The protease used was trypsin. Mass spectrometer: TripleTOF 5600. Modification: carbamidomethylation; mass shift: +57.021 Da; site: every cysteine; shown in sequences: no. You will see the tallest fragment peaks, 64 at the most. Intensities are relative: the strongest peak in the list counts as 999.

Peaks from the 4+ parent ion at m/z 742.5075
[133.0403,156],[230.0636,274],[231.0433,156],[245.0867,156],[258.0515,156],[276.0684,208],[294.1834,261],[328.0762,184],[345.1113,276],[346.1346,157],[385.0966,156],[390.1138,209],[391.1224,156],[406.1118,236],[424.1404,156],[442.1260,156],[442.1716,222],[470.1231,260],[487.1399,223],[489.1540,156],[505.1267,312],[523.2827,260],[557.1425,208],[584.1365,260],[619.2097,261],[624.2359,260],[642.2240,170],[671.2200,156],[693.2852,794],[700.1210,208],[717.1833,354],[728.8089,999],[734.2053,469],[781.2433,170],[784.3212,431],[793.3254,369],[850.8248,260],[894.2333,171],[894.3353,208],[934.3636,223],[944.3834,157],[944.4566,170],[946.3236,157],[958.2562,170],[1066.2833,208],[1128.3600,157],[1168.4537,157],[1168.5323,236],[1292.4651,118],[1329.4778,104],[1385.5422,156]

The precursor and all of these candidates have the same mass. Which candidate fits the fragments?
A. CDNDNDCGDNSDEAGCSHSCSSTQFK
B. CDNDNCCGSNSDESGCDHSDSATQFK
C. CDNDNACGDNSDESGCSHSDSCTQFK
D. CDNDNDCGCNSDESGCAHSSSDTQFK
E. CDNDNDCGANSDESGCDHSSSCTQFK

It's A: CDNDNDCGDNSDEAGCSHSCSSTQFK.

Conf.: 99%
Peak identities: y2+ (294.1834), y4+ (523.2827), y12+ (1385.5422), y12++ (693.2852), y13++ (728.8089), y14++ (793.3254), y15++ (850.8248), y16++ (894.3353), b2+ (276.0684), b3+ (390.1138), b4+ (505.1267), b6+ (734.2053), b7+ (894.2333), b9+ (1066.2833), y14-H2O++ (784.3212), b2-H2O+ (258.0515), b6-NH3+ (717.1833)